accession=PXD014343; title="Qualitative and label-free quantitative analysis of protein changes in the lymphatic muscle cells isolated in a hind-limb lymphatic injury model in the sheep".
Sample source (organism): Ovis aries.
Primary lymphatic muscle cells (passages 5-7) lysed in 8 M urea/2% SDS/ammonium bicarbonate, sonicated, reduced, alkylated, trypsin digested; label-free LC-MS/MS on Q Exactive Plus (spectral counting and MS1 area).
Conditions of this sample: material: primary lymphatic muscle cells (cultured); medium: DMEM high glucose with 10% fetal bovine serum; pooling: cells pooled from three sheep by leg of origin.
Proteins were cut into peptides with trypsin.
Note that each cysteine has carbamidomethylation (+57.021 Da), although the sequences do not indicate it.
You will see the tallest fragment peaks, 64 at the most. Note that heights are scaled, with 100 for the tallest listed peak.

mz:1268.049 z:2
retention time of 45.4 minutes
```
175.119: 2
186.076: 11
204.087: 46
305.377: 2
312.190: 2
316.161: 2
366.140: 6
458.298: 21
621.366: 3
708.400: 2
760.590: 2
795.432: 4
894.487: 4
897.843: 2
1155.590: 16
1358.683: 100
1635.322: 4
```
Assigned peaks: none made
Possible identities: no peptide assigned
Observed mass: 2534.083 Da